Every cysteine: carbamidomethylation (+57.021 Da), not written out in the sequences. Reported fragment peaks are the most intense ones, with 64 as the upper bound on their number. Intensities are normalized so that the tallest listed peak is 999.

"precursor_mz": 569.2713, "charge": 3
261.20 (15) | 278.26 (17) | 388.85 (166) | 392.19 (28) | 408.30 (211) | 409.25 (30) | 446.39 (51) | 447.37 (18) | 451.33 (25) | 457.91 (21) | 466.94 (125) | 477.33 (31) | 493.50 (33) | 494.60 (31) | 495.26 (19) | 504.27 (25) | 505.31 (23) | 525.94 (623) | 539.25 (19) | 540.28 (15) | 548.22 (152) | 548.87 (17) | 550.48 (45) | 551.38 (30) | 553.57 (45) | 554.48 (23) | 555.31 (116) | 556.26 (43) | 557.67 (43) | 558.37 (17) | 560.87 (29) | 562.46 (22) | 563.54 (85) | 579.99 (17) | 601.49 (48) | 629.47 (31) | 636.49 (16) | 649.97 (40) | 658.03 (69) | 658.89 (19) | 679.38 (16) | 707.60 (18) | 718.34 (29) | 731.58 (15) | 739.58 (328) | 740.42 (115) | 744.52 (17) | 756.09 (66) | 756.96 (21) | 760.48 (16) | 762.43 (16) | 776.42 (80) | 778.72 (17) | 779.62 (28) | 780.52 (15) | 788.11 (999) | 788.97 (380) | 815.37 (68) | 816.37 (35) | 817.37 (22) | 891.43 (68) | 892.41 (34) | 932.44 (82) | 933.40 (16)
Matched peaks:
555.31: y_5
718.34: y_6 +Y
815.37: y_7 +P
601.49: y_10²⁺ +KEE
658.03: y_11²⁺ +L
739.58: y_12²⁺ +Y
788.11: y_13²⁺ +P
525.94: y_13³⁺
392.19: b_3 +MPY
891.43: b_7
446.39: b_7²⁺
408.30: y_4 or y_7²⁺
563.54: prec-H2O³⁺
556.26: y_5 13C
816.37: y_7 13C
892.41: b_7 13C
Interpretation: MPYLKEEPYFGM(ox)GK - 99%
Precursor error: +1.7 ppm
Matched intensity: 57%
Backbone bonds with an ion: 7 of 13
Observed mass: 1704.792 Da
Order not shown by the fragments: K5-E7, F10-K14

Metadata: Conditions of this sample: run type: standard; material: synthetic tryptic peptide pool. The measurements used Orbitrap Fusion ETD as the mass spectrometer and CID for fragmentation. Expect fragment mass errors of up to 0.5 m/z. Source: synthetic peptides.